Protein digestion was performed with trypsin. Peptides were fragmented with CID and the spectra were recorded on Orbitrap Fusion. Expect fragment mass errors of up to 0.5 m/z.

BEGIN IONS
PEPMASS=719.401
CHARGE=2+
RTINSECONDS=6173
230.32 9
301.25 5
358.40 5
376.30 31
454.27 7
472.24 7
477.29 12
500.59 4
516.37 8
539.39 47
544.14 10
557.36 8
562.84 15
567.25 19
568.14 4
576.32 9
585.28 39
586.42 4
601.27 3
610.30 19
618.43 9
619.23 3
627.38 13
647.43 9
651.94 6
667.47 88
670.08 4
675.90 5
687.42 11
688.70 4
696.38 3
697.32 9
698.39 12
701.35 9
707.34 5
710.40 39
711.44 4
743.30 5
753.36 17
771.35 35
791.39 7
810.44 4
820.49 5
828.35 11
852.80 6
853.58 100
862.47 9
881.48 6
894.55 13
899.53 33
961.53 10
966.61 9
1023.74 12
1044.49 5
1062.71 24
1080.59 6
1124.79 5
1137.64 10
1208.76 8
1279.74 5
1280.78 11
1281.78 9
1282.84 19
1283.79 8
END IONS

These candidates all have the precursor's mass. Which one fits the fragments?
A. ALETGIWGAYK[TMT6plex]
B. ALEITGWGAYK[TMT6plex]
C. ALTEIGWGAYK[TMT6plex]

Choice A, ALETGIWGAYK[TMT6plex]. Matched b and y ion counts: 16 for A, 13 for B and 13 for C.

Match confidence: 99%
What each peak is: y1-H2O = 358.40, y1 = 376.30, b5-H2O = 454.27, b5 = 472.24, y2 = 539.39, a6 = 557.36, y8^2 = 562.84, b6-H2O = 567.25, b6-H2O 13C = 568.14, b6 = 585.28, b6 13C = 586.42, y3 = 610.30, y9-H2O^2 = 618.43, y9^2 = 627.38, y4 = 667.47, p-H2O^2 = 710.40, b7-H2O = 753.36, b7 = 771.35, b8-H2O = 810.44, b8 = 828.35, y5 = 853.58, b9-H2O = 881.48, b9 = 899.53, y6 = 966.61, y7 = 1023.74, b10-H2O = 1044.49, b10 = 1062.71, y8 = 1124.79